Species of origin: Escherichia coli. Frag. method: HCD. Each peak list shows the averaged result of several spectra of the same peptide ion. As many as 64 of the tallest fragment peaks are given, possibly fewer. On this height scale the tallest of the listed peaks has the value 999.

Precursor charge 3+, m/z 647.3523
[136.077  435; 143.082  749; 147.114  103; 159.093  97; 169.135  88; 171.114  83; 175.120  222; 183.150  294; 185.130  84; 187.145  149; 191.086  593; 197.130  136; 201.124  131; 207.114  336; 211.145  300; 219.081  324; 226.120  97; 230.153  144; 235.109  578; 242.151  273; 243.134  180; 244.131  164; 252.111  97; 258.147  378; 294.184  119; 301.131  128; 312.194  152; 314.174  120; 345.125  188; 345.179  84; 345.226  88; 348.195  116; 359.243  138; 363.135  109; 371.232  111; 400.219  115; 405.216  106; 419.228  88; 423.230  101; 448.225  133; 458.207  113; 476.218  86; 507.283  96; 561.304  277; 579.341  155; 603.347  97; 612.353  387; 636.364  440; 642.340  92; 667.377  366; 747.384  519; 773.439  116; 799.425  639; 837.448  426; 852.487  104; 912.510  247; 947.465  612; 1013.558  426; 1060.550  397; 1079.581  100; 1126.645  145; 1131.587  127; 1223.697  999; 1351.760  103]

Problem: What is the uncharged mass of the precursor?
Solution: Neutral mass: 1939.035 Da; formula: (m/z − 1.00728) × 3.

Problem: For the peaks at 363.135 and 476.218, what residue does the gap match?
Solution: The two peaks differ by 113.083; this matches leucine or isoleucine (L/I), residue mass 113.084.

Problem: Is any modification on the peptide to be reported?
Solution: No.

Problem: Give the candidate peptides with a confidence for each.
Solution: SMSGIIQPLTIYGPHGIR
Probability: 0.99

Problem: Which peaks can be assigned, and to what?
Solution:
1223.70	y11
799.43	y7
191.09	a2
636.36	y6
136.08	imm. Y
1013.56	y9
612.35	y11++
258.15	SGI internal
667.38	y12-H2O++
219.08	b2
211.15	PL internal
183.15	PL-CO internal
242.15	IQ internal
912.51	y8
175.12	y1
345.13	b4-H2O
579.34	y5
312.19	PLT internal
1126.65	y10
448.23	a5
294.18	PLT-H2O internal
400.22	y7++
458.21	b5-H2O
371.23	SGII internal
363.14	b4
852.49	y16-H2O++
1351.76	y12
603.35	y11-H2O++
226.12	QP internal
507.28	y9++
345.23	y3
476.22	b5
171.11	GI internal

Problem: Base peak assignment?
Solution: For m/z 1223.697, the assignment is y11: the last 11 residues (PLTIYGPHGIR), charge 1+.

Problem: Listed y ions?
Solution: y1, y3, y5, y6, y7, y8, y9, y10, y11 and y12.

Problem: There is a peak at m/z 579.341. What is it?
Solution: At m/z 579.341 the ion is y5, which denotes the last 5 residues (PHGIR), charge 1+.